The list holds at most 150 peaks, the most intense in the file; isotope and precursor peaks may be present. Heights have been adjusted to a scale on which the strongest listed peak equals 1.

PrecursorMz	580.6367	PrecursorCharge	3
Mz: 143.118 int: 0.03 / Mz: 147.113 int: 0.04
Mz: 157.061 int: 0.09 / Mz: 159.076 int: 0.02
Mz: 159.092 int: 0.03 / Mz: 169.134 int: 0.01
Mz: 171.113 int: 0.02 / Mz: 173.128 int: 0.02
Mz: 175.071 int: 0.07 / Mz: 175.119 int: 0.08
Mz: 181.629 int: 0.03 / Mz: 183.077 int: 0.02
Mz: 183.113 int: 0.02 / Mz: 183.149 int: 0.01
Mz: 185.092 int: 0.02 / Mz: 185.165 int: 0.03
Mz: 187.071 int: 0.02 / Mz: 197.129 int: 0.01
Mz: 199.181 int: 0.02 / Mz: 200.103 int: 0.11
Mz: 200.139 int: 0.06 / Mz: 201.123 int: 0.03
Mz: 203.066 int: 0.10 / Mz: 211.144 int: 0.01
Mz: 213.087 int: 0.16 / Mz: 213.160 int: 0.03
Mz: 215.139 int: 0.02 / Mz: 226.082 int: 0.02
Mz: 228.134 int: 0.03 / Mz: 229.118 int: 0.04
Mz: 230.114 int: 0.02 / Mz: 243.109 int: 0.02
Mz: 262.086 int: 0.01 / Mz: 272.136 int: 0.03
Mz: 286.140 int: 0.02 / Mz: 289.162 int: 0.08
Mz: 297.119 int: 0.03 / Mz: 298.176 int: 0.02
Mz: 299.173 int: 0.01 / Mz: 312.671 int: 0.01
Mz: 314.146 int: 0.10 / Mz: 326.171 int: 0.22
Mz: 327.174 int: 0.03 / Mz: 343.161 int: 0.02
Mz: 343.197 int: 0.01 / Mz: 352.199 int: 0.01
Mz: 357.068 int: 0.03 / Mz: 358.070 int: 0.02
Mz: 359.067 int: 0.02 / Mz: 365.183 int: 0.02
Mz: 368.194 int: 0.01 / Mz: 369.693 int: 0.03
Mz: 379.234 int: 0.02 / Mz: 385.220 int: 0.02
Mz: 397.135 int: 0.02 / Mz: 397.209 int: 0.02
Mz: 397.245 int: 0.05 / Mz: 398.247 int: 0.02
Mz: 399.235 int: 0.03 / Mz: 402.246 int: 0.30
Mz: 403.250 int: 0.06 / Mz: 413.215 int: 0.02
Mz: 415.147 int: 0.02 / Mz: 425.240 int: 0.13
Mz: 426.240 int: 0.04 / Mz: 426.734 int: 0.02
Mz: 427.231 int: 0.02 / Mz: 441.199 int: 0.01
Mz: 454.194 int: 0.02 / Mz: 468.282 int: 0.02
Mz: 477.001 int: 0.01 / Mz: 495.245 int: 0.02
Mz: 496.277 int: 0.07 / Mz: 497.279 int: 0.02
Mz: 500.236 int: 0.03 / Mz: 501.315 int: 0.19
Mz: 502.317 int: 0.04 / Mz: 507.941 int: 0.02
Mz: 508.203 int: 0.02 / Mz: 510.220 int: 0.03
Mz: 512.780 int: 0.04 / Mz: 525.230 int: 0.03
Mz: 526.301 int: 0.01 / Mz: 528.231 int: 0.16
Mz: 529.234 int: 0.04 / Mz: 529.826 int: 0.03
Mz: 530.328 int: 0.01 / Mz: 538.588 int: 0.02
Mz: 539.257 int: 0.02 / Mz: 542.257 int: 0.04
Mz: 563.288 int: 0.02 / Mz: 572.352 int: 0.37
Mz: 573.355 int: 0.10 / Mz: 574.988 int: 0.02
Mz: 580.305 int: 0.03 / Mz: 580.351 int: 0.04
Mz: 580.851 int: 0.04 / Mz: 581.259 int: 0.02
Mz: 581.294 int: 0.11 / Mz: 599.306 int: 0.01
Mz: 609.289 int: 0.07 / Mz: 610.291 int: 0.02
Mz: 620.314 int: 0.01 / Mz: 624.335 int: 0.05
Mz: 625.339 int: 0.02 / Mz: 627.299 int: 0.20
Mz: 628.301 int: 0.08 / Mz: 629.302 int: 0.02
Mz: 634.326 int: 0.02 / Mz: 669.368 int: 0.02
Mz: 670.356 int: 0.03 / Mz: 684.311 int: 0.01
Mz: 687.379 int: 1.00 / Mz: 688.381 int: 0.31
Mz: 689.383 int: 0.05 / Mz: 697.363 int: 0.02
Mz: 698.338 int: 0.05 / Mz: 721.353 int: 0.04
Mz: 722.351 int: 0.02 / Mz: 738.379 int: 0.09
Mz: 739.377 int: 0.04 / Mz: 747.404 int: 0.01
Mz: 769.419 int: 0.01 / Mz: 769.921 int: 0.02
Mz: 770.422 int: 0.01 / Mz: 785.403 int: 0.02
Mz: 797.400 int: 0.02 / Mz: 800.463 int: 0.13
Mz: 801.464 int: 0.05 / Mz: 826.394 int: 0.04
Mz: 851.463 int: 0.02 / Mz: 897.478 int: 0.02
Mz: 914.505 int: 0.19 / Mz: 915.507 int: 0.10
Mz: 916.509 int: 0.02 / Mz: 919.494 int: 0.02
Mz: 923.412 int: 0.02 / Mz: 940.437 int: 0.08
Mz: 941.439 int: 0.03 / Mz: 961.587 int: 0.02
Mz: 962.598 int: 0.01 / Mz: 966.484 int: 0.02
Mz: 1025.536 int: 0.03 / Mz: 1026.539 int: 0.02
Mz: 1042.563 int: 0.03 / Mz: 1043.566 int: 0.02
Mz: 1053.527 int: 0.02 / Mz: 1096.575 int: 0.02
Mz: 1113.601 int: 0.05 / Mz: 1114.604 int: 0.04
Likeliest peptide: SDPDLVAQNIDAVLNR
Assignment confidence: secure
Close rivals: none
Intensity explained: 78%; Residues the ladder does not order: S1-D2, P3-D4
Matched peaks:
| m/z | ion |
|---|---|
| 143.118 | internal-VA-CO |
| 159.076 | internal-DA-CO |
| 171.113 | internal-VA |
| 175.071 | a2 |
| 175.119 | y1 |
| 185.092 | internal-DP-CO |
| 185.165 | internal-LV-CO |
| 187.071 | internal-DA |
| 200.103 | internal-AQ |
| 200.139 | internal-NI-CO |
| 201.123 | internal-DL-CO |
| 203.066 | b2 |
| 213.087 | internal-DP |
| 213.160 | internal-LV |
| 228.134 | internal-NI |
| 229.118 | internal-DL |
| 243.109 | internal-QN |
| 272.136 | y2-NH3 |
| 286.140 | internal-DAV |
| 289.162 | y2 |
| 299.173 | internal-VAQ |
| 314.146 | internal-AQN |
| 326.171 | internal-PDL |
| 327.174 | internal-PDL isotope |
| 343.161 | internal-NID |
| 385.220 | y3-NH3 |
| 397.135 | b4-H2O |
| 402.246 | y3 |
| 403.250 | y3 isotope |
| 413.215 | internal-VAQN |
| 415.147 | b4 |
| 425.240 | internal-PDLV |
| 426.240 | internal-PDLV isotope |
| 427.231 | internal-AQNI |
| 441.199 | internal-DPDL |
| 496.277 | internal-PDLVA |
| 497.279 | internal-PDLVA isotope |
| 500.236 | a5 |
| 501.315 | y4 |
| 502.317 | y4 isotope |
| 510.220 | b5-H2O |
| 512.780 | y9-H2O++ |
| 528.231 | b5 |
| 529.234 | b5 isotope |
| 572.352 | y5 |
| 573.355 | y5 isotope |
| 599.306 | a6 |
| 609.289 | b6-H2O |
| 610.291 | b6-H2O isotope |
| 624.335 | internal-PDLVAQ |
| 625.339 | internal-PDLVAQ isotope |
| 627.299 | b6 |
| 628.301 | b6 isotope |
| 629.302 | b6 2nd isotope |
| 669.368 | y6-H2O |
| 670.356 | y6-NH3 |
| 687.379 | y6 |
| 688.381 | y6 isotope |
| 689.383 | y6 2nd isotope |
| 698.338 | b7 |
| 769.419 | y14++ |
| 769.921 | y14++ isotope |
| 770.422 | y14++ 2nd isotope |
| 800.463 | y7 |
| 801.464 | y7 isotope |
| 826.394 | b8 |
| 897.478 | y8-NH3 |
| 914.505 | y8 |
| 915.507 | y8 isotope |
| 916.509 | y8 2nd isotope |
| 923.412 | b9-NH3 |
| 940.437 | b9 |
| 941.439 | b9 isotope |
| 1025.536 | y9-NH3 |
| 1026.539 | y9-NH3 isotope |
| 1042.563 | y9 |
| 1043.566 | y9 isotope |
| 1053.527 | b10 |
| 1096.575 | y10-NH3 |
| 1113.601 | y10 |
| 1114.604 | y10 isotope |

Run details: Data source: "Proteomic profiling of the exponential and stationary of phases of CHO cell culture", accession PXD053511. organism=Cricetulus griseus. Recorded for this sample: strain: CHO-K1GS (non-antibody producing); material: cell pellet; medium: CD FortiCHO with 4 mM L-glutamine; treatment: cycloheximide before harvest; dose: 100 µg/ml for 5 min; time: 96 h (exponential phase). Digestion was done with trypsin. For these measurements the instrument was Orbitrap Eclipse and fragmentation was done by HCD.